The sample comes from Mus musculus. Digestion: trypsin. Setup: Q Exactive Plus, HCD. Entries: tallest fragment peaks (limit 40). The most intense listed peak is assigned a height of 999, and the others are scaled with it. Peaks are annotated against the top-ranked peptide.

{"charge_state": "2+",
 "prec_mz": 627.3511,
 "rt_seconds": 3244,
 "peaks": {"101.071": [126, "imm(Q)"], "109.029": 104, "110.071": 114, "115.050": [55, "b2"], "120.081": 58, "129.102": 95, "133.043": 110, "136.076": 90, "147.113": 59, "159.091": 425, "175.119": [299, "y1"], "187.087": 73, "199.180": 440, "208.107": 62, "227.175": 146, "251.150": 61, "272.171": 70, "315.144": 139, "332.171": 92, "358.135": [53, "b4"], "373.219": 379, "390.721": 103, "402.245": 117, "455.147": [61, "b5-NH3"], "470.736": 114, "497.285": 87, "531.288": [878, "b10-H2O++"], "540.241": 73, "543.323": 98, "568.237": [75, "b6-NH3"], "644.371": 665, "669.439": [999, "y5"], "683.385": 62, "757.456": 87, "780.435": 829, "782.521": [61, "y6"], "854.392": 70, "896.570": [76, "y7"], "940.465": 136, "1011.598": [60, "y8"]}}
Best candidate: GGQDNIPVLK[+57.0215]R
Certainty: more likely than not